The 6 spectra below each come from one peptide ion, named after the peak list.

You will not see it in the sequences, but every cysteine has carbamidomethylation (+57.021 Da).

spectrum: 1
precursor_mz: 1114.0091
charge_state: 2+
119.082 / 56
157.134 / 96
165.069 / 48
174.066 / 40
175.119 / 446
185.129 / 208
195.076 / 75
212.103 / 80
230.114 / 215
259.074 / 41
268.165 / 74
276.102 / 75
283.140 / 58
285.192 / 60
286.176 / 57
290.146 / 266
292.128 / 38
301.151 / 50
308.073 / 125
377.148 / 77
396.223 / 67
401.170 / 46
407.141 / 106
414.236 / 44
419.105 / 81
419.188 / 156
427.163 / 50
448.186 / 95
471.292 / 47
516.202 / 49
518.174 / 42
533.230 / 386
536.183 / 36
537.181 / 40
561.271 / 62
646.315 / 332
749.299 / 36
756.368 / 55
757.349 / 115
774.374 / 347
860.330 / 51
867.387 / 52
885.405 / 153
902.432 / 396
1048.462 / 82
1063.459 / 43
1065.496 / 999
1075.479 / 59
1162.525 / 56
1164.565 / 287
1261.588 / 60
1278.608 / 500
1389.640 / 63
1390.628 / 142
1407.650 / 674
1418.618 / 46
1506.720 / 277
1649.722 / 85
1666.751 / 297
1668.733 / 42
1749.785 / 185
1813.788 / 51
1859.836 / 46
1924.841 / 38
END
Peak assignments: a2 = 157.13 | y1 = 175.12 | b2 = 185.13 | TQ-18 internal = 212.10 | TQ internal = 230.11 | b3-18 = 268.17 | QM[Oxidation] internal = 276.10 | ATQ-18 internal = 283.14 | b3 = 286.18 | y2 = 290.15 | YQ internal = 292.13 | ATQ internal = 301.15 | M[Oxidation]C internal = 308.07 | TQM[Oxidation] internal = 377.15 | b4-18 = 396.22 | M[Oxidation]CV internal = 407.14 | b4 = 414.24 | y3 = 419.19 | ATQM[Oxidation] internal = 448.19 | y4-17 = 516.20 | y4 = 533.23 | M[Oxidation]CVE internal = 536.18 | TQM[Oxidation]C internal = 537.18 | b5 = 561.27 | y5 = 646.32 | y6-18 = 756.37 | y6-17 = 757.35 | y6 = 774.37 | y7-17 = 885.41 | y7 = 902.43 | y8-17 = 1048.46 | b9 = 1063.46 | y8 = 1065.50 | b10 = 1162.53 | y9 = 1164.57 | y10-17 = 1261.59 | y10 = 1278.61 | y11-18 = 1389.64 | y11-17 = 1390.63 | y11 = 1407.65 | y12 = 1506.72 | y13-17 = 1649.72 | y13 = 1666.75 | y14-64 = 1749.79 | y14 = 1813.79
Proposed peptides:
* IATQM[Oxidation]CVENVYQQLNEDR, probability 99%
Modifications: oxidation on M5 | Calculated mass: 2226.0045 Da | Stretches of unproven order: I1-A2

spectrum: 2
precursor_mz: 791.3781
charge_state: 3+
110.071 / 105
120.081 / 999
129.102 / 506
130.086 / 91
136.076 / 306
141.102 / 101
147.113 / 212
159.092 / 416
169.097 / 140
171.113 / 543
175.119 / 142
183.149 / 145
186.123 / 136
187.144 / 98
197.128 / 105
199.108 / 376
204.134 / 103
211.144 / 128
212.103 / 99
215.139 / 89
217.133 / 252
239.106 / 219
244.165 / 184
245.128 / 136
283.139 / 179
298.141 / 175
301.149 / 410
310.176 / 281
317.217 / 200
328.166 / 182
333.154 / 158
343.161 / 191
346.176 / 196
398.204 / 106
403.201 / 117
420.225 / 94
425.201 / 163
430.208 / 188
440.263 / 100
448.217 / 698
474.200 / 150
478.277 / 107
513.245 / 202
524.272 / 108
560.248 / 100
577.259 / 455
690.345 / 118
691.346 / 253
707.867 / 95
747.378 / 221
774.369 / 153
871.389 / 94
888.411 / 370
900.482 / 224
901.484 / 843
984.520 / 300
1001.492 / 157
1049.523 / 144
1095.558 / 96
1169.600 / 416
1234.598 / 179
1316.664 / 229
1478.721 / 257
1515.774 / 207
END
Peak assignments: imm. F = 120.08 | y1-18 = 129.10 | y1-17 = 130.09 | imm. Y = 136.08 | y1 = 147.11 | imm. W = 159.09 | PAE internal = 298.14 | y2 = 310.18 | b6-18^2 = 328.17 | y3 = 425.20 | y4 = 524.27 | y6 = 774.37 | b8-17 = 871.39 | y8 = 1001.49
Proposed peptides:
* FGKPNENTPAEWLNSYVDYK, probability 90%
Modifications: none | Calculated mass: 2371.1121 Da | Protein: H/ACA ribonucleoprotein complex subunit 4 (LOC118278586, A0A2H1VJ55) | Stretches of unproven order: F1-W12, L13-N14, S15-Y16

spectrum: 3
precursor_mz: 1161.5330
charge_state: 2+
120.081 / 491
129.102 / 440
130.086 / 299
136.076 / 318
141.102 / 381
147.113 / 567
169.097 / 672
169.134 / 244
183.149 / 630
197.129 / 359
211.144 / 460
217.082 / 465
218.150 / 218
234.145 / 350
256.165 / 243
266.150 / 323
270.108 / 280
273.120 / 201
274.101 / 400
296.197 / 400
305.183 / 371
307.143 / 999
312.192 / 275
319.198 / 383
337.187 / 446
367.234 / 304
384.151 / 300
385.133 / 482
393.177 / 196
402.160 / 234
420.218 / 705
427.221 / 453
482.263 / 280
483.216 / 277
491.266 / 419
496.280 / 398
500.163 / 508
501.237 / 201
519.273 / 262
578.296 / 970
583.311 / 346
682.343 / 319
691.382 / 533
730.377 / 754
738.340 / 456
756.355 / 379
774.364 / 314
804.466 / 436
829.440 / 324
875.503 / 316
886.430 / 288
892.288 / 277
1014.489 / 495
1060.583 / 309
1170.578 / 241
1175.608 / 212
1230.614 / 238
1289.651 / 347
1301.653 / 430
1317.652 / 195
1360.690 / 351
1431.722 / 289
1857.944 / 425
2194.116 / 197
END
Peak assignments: imm. F = 120.08 | y1-18 = 129.10 | y1-17 = 130.09 | imm. Y = 136.08 | y1 = 147.11 | b2 = 217.08 | y2 = 218.15 | b3 = 274.10 | y3 = 319.20 | y4 = 482.26 | y5 = 583.31 | y6 = 730.38 | y7 = 829.44 | y10 = 1230.61 | y11 = 1301.65
Proposed peptides:
* SEGFDEGEGLACQLVFTYTAK, probability 99%
Modifications: only the fixed ones | Calculated mass: 2321.0522 Da | Protein: RWD domain-containing protein 1 (LOC118268407, A0A2H1WP44) | Stretches of unproven order: S1-E2, F4-L10, C12-L14

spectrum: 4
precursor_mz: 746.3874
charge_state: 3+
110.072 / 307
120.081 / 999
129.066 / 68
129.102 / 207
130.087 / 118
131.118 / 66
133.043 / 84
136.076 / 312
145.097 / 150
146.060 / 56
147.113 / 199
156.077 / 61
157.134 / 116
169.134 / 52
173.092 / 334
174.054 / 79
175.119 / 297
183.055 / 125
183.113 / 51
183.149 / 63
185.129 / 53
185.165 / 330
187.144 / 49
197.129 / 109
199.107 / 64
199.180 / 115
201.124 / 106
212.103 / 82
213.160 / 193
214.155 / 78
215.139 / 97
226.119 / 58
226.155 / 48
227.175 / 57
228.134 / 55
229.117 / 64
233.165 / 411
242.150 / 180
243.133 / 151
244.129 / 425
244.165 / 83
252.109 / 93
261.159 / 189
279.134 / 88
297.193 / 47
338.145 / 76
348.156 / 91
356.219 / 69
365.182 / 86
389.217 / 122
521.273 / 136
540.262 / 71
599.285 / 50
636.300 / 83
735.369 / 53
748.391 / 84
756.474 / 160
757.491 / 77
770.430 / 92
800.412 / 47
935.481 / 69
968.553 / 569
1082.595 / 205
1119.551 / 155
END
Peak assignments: imm. H = 110.07 | imm. F = 120.08 | imm. C(cam) = 133.04 | y1 = 175.12 | a2 = 233.17 | b2 = 261.16 | b3 = 389.22 | y6 = 756.47 | y8 = 968.55 | y9 = 1082.60
Proposed peptides:
* FLQLLCENHNPDLQNLLR, probability 90%
Modifications: only the fixed ones | Calculated mass: 2236.1423 Da | Stretches of unproven order: F1-L2, L4-H9, P11-D12, L13-L17

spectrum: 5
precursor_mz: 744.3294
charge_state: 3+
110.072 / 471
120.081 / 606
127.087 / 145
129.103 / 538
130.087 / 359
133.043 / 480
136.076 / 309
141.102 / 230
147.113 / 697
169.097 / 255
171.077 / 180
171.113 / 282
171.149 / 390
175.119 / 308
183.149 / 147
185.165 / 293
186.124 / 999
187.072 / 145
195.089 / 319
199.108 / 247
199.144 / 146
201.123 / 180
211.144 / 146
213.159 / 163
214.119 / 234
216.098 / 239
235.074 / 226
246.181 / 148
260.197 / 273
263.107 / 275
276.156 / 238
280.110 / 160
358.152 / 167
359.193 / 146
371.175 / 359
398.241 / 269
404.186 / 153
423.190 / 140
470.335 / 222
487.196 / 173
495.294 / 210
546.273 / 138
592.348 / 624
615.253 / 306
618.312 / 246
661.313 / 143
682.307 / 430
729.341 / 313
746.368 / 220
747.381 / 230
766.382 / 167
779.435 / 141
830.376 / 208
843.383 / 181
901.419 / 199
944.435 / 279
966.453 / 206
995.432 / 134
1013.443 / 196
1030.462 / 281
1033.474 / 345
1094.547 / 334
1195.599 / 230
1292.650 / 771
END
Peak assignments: imm. H = 110.07 | imm. F = 120.08 | y1-18 = 129.10 | y1-17 = 130.09 | imm. C(cam) = 133.04 | imm. Y = 136.08 | y1 = 147.11 | b2 = 195.09 | y2 = 276.16 | b3 = 358.15 | y3-64 = 359.19 | y3 = 423.19 | b4 = 487.20 | b5 = 615.25 | y6-64 = 618.31 | y6 = 682.31
Proposed peptides:
* GHYEQLNTCVEAFSTAM[Oxidation]EK, probability 90%
Modifications: oxidation on M17 | Calculated mass: 2229.9671 Da | Stretches of unproven order: G1-H2, L6-F13, S14-A16

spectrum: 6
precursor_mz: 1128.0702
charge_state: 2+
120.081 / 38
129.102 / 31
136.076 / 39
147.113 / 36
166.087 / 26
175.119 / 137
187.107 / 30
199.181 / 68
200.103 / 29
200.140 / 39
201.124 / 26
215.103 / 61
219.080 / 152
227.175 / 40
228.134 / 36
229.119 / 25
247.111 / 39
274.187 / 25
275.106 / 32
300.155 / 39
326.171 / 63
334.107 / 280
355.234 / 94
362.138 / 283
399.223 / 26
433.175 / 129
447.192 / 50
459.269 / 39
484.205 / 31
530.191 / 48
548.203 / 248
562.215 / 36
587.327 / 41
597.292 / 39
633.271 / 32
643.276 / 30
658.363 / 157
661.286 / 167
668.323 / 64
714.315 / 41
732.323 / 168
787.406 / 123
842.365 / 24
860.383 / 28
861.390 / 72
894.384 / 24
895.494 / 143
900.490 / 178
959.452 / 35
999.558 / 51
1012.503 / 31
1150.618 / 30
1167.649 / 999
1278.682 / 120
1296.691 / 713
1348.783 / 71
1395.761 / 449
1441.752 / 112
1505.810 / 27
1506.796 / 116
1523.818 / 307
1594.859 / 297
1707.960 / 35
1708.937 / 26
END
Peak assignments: y1 = 175.12 | a2 = 187.11 | AQ internal = 200.10 | QV-28 internal = 200.14 | DL-28 internal = 201.12 | b2 = 215.10 | M[Oxidation]A internal = 219.08 | QV internal = 228.13 | DL internal = 229.12 | VM[Oxidation] internal = 247.11 | y2 = 274.19 | ADL internal = 300.16 | VEP internal = 326.17 | M[Oxidation]AD internal = 334.11 | b3 = 362.14 | b4 = 433.18 | M[Oxidation]ADL internal = 447.19 | y4 = 459.27 | b5-64 = 484.21 | b5-18 = 530.19 | b5 = 548.20 | y5 = 587.33 | b6-64 = 597.29 | b6-18 = 643.28 | y6 = 658.36 | b6 = 661.29 | b7-64 = 668.32 | b7-18 = 714.32 | b7 = 732.32 | y7 = 787.41 | b8-18 = 842.37 | b8 = 860.38 | y8 = 900.49 | b9 = 959.45 | y9 = 999.56 | y19-17^2 = 1012.50 | y11-17 = 1150.62 | y11 = 1167.65 | y12-18 = 1278.68 | y12 = 1296.69 | y13 = 1395.76 | y14-18 = 1505.81 | y14-17 = 1506.80 | y14 = 1523.82 | y15 = 1594.86
Proposed peptides:
* DVM[Oxidation]ADLAQVEPAVIEAQNAVR, probability 99%
Modifications: oxidation on M3 | Calculated mass: 2254.1263 Da | Stretches of unproven order: D1-V2, P11-A12, N18-A19

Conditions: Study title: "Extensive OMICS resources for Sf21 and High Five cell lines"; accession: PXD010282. The study covers Spodoptera frugiperda and Trichoplusia ni. Digestion: trypsin. These are deconvoluted peaks, so an ion of higher charge, the precursor included, can appear at its 1+ m/z.